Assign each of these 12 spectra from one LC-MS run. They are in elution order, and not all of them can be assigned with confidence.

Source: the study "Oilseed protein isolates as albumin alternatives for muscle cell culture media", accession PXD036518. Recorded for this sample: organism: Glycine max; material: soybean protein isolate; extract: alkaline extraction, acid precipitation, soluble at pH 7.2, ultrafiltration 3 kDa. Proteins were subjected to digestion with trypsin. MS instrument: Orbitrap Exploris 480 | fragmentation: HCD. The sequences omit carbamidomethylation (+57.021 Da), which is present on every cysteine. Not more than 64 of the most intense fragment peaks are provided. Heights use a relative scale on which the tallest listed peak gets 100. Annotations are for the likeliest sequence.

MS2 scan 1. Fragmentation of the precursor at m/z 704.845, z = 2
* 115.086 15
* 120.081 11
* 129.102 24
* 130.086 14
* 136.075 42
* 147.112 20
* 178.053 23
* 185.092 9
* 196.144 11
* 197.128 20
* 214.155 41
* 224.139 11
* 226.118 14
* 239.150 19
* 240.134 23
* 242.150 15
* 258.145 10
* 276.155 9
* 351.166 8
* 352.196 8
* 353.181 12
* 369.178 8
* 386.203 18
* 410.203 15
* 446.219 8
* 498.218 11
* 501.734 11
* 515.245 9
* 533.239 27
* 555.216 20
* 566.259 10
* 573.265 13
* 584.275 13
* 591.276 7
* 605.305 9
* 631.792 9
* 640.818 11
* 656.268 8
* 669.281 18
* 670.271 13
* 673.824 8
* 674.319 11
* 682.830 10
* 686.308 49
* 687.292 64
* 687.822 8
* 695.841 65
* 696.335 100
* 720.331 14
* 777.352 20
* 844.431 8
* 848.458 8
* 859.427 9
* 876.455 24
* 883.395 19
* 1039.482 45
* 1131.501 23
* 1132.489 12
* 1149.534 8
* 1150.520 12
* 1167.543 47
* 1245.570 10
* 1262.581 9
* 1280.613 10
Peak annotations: none
Best hit: none found

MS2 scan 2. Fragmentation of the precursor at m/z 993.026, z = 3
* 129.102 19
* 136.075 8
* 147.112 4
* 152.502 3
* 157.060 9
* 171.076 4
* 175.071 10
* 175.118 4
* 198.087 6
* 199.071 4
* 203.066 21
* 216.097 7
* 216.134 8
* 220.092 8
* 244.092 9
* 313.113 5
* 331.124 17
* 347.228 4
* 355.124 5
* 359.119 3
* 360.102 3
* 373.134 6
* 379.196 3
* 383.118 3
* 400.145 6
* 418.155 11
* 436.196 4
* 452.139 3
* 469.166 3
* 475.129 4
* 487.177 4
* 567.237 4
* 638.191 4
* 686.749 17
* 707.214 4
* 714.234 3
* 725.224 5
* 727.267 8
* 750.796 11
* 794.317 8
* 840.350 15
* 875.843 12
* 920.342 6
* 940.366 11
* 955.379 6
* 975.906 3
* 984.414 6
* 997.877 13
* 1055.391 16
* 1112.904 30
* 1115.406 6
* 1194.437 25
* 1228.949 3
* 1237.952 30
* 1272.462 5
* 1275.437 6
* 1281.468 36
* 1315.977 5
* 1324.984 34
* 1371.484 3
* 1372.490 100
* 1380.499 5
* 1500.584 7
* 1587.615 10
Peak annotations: none
Best hit: no peptide assigned

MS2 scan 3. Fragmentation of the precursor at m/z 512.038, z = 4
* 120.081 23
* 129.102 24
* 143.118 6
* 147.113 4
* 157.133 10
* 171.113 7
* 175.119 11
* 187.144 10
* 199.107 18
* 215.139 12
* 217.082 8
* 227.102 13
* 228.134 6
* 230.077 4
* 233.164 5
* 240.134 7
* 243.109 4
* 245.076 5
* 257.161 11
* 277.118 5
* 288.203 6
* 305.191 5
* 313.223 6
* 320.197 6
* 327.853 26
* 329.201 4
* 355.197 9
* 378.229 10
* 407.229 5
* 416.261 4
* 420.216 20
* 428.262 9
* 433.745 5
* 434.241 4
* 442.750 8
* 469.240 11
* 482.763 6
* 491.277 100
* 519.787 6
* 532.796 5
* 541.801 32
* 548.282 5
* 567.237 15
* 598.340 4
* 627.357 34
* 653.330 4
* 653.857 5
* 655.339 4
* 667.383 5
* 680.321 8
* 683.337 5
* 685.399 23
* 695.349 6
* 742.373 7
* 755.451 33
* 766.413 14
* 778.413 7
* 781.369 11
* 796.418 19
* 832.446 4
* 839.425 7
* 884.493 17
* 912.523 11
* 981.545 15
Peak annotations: 175.119 y1 | 288.203 y2 | 416.261 y3 | 257.161 y4 2+ | 627.357 y5 | 755.451 y6 | 378.229 y6 2+ | 884.493 y7 | 442.750 y7 2+ | 981.545 y8 | 491.277 y8 2+ | 327.853 y8 3+ | 541.801 y9 2+ | 598.340 y10 2+ | 171.113 b2 | 532.796 b8 2+ | 433.745 y7-H2O 2+ | 434.241 y7-NH3 2+ | 482.763 y8-NH3 2+ | 653.857 y11-H2O 2+ | 832.446 b6-H2O | 143.118 a2 | 187.144 int IT-CO | 199.107 int TP | 215.139 int IT | 227.102 int PE | 277.118 int FE | 355.197 int PEK | 469.240 int PEKN | 120.081 imm(F)
Best hit: LGK[Hex]LFEITPEKNPQLR
Match confidence: 85%

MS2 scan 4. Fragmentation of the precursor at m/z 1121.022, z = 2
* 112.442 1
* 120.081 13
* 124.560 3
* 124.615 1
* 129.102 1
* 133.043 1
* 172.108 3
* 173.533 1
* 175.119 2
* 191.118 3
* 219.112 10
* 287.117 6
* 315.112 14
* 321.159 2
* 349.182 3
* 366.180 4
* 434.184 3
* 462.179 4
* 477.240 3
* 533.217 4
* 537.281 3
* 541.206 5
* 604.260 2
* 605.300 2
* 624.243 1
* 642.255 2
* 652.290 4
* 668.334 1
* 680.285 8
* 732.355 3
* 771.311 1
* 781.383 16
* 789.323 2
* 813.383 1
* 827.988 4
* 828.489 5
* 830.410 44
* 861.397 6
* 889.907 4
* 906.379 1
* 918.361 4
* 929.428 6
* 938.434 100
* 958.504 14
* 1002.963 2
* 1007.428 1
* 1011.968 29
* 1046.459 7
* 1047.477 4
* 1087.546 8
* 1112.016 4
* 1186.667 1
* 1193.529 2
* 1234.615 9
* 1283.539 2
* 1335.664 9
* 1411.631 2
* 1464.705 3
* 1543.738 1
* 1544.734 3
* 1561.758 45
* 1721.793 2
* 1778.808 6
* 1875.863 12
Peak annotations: 175.119 y1 | 349.182 y3 | 477.240 y4 | 605.300 y5 | 830.410 y7 | 958.504 y8 | 1087.546 y9 | 1234.615 y10 | 1335.664 y11 | 668.334 y11 2+ | 1464.705 y12 | 1561.758 y13 | 781.383 y13 2+ | 1721.793 y14 | 861.397 y14 2+ | 1778.808 y15 | 889.907 y15 2+ | 1875.863 y16 | 938.434 y16 2+ | 1011.968 y17 2+ | 1047.477 y18 2+ | 219.112 b2 | 366.180 b3 | 680.285 b6 | 906.379 b8 | 1007.428 b9 | 1283.539 b11 | 1411.631 b12 | 813.383 y7-NH3 | 1543.738 y13-H2O | 1544.734 y13-NH3 | 929.428 y16-H2O 2+ | 1002.963 y17-H2O 2+ | 191.118 a2 | 652.290 a6 | 1112.016 prec-H2O 2+ | 315.112 int PGC | 462.179 int FPGC | 541.206 int PGCPE | 604.260 int PETFE | 642.255 int PGCPET | 732.355 int PETFEK | 120.081 imm(F) | 133.043 imm(C(cam))
Best hit: FAFPGCPETFEKPQQQSSR
Match confidence: 99%

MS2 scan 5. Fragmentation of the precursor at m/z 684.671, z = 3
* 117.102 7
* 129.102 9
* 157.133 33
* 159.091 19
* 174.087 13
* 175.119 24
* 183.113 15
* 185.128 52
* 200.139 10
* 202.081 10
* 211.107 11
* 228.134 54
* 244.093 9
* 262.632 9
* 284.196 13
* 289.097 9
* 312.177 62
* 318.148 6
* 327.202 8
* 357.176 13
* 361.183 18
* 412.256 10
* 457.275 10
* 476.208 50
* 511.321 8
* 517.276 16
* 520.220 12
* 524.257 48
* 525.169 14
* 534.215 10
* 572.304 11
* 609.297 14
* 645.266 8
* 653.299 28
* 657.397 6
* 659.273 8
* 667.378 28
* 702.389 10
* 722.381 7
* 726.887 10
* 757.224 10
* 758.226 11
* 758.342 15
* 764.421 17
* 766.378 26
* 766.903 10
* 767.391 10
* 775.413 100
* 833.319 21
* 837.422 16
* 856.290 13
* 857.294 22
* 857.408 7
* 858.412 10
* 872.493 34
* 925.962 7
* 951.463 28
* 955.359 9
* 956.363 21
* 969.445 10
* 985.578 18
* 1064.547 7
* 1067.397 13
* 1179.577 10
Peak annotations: 175.119 y1 | 702.389 y6 | 872.493 y8 | 985.578 y9 | 764.421 y14 2+ | 925.962 y16 2+ | 202.081 b2 | 525.169 b4 | 833.319 b7 | 534.215 b9 2+ | 174.087 a2 | 159.091 imm(W)
Best hit: NSWDPPNPHIGINVNSIR + a sodium ion in place of a proton (+21.982 Da) (site open)
Match confidence: 40%

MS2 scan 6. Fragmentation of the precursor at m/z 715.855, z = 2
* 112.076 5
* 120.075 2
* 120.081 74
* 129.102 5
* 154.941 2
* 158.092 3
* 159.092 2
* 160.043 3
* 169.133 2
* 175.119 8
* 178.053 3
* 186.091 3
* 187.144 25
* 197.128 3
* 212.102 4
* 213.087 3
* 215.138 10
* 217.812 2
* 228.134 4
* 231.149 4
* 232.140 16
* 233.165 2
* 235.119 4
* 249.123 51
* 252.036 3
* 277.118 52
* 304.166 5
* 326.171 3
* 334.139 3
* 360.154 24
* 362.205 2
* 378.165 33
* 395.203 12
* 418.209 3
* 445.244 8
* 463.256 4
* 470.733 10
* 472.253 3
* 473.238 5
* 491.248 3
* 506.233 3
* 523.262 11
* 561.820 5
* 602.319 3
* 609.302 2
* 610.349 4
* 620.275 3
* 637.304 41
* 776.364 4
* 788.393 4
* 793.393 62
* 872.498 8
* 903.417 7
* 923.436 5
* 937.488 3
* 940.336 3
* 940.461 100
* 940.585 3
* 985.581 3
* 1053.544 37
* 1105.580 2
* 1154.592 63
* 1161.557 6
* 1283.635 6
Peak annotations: 175.119 y1 | 232.140 y2 | 395.203 y3 | 523.262 y4 | 637.304 y5 | 793.393 y6 | 940.461 y7 | 470.733 y7 2+ | 1053.544 y8 | 1154.592 y9 | 1283.635 y10 | 277.118 b2 | 378.165 b3 | 491.248 b4 | 158.092 y1-NH3 | 506.233 y4-NH3 | 620.275 y5-NH3 | 776.364 y6-NH3 | 923.436 y7-NH3 | 360.154 b3-H2O | 473.238 b4-H2O | 249.123 a2 | 463.256 a4 | 187.144 int TL-CO | 197.128 int TL-H2O | 215.138 int TL | 304.166 int FK[Formyl] | 362.205 int TLF | 418.209 int FK[Formyl]N | 120.081 imm(F)
Best hit: FETLFK[Formyl]NQYGR
Match confidence: 90%

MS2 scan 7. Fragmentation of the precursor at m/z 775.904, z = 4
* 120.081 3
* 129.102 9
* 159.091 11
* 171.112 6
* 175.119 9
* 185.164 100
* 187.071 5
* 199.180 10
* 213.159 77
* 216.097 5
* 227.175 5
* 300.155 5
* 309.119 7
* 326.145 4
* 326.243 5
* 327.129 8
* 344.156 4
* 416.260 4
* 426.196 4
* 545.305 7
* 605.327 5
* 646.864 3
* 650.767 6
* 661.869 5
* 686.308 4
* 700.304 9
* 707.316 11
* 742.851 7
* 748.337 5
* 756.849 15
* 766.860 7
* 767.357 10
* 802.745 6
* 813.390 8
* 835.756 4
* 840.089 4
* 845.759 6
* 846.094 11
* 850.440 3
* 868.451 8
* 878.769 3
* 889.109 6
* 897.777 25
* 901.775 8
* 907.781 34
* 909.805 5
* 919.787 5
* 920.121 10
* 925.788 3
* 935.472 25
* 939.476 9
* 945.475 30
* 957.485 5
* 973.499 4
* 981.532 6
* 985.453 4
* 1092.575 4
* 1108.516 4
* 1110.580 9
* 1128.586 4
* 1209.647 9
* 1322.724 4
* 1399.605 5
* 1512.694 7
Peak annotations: 175.119 y1 | 416.260 y3 | 545.305 y4 | 925.788 y22 3+ | 213.159 b2 | 326.243 b3 | 813.390 b14 2+ | 1092.575 y17-H2O 2+ | 185.164 a2 | 300.155 int LGE
Best hit: VLLGEEEEQRQQEGVIVELSK[Hex]EQIR
Match confidence: 35%

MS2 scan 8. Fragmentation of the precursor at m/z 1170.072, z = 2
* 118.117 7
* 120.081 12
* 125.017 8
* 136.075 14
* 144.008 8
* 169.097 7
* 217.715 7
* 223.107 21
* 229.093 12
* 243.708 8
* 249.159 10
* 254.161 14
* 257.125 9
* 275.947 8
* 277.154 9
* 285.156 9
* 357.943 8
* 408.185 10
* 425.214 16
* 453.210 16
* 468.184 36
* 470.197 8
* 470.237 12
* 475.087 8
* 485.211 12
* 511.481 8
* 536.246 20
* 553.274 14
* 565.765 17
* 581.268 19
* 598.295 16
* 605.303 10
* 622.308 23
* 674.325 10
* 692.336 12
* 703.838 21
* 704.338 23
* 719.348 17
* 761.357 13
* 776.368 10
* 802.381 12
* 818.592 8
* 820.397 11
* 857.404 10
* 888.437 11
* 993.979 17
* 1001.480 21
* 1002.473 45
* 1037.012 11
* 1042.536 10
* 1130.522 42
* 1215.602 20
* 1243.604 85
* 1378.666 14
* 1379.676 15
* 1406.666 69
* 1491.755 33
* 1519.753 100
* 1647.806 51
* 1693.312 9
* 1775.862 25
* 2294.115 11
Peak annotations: 223.107 y2 | 692.336 y7 | 820.397 y8 | 254.161 b2 | 605.303 b5 | 719.348 b6 | 776.368 b7 | 1001.480 b9 | 1130.522 b10 | 565.765 b10 2+ | 1243.604 b11 | 622.308 b11 2+ | 1406.666 b12 | 703.838 b12 2+ | 1519.753 b13 | 1647.806 b14 | 1775.862 b15 | 888.437 b15 2+ | 1002.473 b18 2+ | 993.979 b18-NH3 2+ | 1378.666 a12 | 1491.755 a13 | 229.093 int GNG | 249.159 int IY-CO | 257.125 int QQ | 277.154 int IY | 285.156 int NGI | 120.081 imm(F) | 136.075 imm(Y) | 704.338 b12 2+ isotope | 1379.676 a12 isotope
Best hit: RPSYTNGPQEIYIQQGNGIFG
Match confidence: 99%

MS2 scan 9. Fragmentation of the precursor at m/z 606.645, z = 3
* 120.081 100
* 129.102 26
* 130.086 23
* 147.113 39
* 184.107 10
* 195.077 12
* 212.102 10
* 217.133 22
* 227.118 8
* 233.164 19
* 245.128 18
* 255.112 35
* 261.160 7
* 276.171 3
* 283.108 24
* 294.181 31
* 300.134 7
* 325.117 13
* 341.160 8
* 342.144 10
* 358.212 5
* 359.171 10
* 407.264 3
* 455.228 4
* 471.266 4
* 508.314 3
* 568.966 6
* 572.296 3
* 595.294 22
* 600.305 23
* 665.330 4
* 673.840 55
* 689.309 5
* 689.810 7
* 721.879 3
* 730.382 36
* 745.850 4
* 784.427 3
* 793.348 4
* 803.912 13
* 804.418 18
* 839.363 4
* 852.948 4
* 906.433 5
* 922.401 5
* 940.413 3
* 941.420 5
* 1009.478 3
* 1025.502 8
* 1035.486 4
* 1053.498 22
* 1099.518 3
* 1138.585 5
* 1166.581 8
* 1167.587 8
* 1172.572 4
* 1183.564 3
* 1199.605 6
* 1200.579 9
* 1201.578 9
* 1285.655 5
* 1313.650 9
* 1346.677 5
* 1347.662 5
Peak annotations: 147.113 y1 | 294.181 y2 | 407.264 y3 | 508.314 y4 | 784.427 y6 | 1199.605 y10 | 600.305 y10 2+ | 1346.677 y11 | 673.840 y11 2+ | 730.382 y12 2+ | 803.912 y13 2+ | 212.102 b2 | 359.171 b3 | 129.102 y1-H2O | 130.086 y1-NH3 | 276.171 y2-H2O | 665.330 y11-NH3 2+ | 195.077 b2-NH3 | 341.160 b3-H2O | 342.144 b3-NH3 | 455.228 b4-NH3 | 184.107 a2 | 217.133 int PF-CO | 233.164 int FL-CO | 245.128 int PF | 261.160 int FL | 358.212 int PFL | 120.081 imm(F) | 804.418 y13 2+ isotope
Best hit: NPFLFGSN[Deamidated]RFETLFK
Match confidence: 90%

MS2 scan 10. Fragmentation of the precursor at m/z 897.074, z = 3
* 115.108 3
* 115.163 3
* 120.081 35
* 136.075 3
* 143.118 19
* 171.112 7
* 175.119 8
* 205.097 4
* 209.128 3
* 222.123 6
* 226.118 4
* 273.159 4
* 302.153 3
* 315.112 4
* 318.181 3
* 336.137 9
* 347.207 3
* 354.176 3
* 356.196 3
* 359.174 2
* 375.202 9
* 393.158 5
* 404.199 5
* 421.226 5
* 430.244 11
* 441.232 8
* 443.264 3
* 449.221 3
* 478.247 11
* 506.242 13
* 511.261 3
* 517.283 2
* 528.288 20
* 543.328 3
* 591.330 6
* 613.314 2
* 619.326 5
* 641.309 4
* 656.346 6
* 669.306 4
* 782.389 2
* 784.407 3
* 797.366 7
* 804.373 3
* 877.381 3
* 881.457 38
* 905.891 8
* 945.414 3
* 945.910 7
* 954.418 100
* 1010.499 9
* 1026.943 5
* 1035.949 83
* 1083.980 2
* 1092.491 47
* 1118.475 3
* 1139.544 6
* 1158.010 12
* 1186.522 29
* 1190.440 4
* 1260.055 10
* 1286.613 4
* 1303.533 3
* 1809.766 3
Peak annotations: none
Best hit: no peptide assigned

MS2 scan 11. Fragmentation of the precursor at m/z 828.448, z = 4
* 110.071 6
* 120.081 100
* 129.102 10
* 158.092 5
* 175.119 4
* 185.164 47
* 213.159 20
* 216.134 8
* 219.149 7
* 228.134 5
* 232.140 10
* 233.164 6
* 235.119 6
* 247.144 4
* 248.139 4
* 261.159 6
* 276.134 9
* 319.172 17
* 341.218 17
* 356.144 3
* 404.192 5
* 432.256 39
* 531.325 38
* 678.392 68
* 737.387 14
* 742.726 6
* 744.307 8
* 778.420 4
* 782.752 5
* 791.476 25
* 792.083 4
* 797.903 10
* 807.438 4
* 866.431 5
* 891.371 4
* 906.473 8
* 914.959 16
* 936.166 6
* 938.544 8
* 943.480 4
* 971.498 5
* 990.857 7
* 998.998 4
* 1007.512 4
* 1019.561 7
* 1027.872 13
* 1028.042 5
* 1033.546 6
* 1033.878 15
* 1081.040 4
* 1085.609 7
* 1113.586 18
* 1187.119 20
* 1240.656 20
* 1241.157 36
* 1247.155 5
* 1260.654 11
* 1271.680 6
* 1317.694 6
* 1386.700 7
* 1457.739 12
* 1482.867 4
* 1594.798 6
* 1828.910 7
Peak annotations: 175.119 y1 | 232.140 y2 | 319.172 y3 | 432.256 y4 | 531.325 y5 | 678.392 y6 | 791.476 y7 | 938.544 y8 | 1085.609 y9 | 1271.680 y11 | 1386.700 y12 | 1457.739 y13 | 1594.798 y14 | 797.903 y14 2+ | 866.431 y15 2+ | 1828.910 y16 | 914.959 y16 2+ | 971.498 y17 2+ | 1028.042 y18 2+ | 1240.656 y22 2+ | 990.857 y26 3+ | 1033.546 y27 3+ | 213.159 b2 | 341.218 b3 | 1482.867 b13 | 1113.586 b20 2+ | 742.726 b20 3+ | 1187.119 b21 2+ | 1260.654 b22 2+ | 158.092 y1-NH3 | 185.164 a2 | 216.134 int SK | 219.149 int FV-CO | 228.134 int VQ | 233.164 int FL-CO | 235.119 int PH | 247.144 int FV | 248.139 int QF-CO | 261.159 int FL | 276.134 int QF | 404.192 int QFQ | 110.071 imm(H) | 120.081 imm(F) | 1033.878 y27 3+ isotope | 1241.157 y22 2+ isotope
Best hit: IVQFQSKPNTILLPHHADADFFLFVLSGR
Match confidence: 75%

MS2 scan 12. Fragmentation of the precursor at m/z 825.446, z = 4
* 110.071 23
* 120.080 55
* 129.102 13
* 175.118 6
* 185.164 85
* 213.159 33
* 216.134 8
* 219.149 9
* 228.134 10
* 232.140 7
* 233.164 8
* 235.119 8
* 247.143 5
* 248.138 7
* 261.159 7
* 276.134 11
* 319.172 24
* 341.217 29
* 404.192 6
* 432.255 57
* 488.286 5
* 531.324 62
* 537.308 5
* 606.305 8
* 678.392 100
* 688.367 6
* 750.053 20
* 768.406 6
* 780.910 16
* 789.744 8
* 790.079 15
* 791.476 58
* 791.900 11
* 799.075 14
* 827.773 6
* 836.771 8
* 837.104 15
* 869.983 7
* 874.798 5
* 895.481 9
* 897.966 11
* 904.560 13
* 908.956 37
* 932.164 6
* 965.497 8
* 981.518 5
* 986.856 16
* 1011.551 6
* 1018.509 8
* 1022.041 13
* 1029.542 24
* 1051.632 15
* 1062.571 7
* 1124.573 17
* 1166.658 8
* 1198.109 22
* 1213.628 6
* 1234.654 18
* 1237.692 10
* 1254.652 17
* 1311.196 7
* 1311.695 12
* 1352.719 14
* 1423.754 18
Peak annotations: none
Best hit: none found